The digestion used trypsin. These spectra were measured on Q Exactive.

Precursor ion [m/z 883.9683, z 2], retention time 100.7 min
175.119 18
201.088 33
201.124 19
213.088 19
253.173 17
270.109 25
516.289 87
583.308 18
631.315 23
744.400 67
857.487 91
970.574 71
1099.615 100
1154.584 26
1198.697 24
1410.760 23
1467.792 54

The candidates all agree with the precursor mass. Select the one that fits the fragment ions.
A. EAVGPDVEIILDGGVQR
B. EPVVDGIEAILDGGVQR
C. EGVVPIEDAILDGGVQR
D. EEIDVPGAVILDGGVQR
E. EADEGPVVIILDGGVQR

A, EAVGPDVEIILDGGVQR.

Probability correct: 99%
Peak labels: 175.119 is y1+ +R | 516.289 is y5+ | 631.315 is y6+ +D | 744.400 is y7+ +L | 857.487 is y8+ +I | 970.574 is y9+ +I | 1099.615 is y10+ +E | 1198.697 is y11+ +V | 1410.760 is y13+ +PD | 1467.792 is y14+ +G | 201.088 is b2+ +EA | 213.088 is int PD | 270.109 is int GPD